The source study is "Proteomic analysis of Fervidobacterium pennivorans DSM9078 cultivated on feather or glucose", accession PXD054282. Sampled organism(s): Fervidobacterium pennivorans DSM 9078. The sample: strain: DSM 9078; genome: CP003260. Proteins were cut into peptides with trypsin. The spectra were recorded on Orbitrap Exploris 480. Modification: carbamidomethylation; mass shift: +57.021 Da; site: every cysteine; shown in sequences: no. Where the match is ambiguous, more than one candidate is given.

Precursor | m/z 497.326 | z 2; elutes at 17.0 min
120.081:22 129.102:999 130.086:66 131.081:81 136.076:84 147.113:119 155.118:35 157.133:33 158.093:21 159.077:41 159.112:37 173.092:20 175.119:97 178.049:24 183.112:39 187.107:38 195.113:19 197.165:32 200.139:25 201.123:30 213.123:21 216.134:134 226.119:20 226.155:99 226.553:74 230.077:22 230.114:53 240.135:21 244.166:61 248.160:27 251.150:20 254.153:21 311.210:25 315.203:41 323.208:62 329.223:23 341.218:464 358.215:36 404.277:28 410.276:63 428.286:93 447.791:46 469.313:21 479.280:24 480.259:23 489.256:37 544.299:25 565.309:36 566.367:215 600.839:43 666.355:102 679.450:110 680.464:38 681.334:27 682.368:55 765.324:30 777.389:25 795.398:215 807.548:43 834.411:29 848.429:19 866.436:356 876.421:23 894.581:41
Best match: VSKLPKPPK (very high, 99%)
Modifications: none; Molecular formula: C47H84N12O11; Calculated monoisotopic mass: 992.6383 Da; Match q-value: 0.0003; From protein: Bifunctional protein FolD (folD, H9UE70); Organism: Fervidobacterium pennivorans
Ion assignments: 129.102 -> y1-H2O, 130.086 -> y1-NH3, 147.113 -> y1, 159.112 -> a2, 187.107 -> b2, 226.155 -> y2-H2O, 244.166 -> y2, 315.203 -> b3, 323.208 -> y3-H2O, 341.218 -> y3, 404.277 -> y7(2+), 410.276 -> b4-H2O, 428.286 -> b4, 447.791 -> y8(2+), 469.313 -> y4, 566.367 -> y5, 679.450 -> y6, 807.548 -> y7, 894.581 -> y8
Probably mixed in: KAETINYR, 2+, precursor 497.77. Ions: 175.119 -> y1, 200.139 -> b2, 565.309 -> y4, 666.355 -> y5, 795.398 -> y6, 866.436 -> y7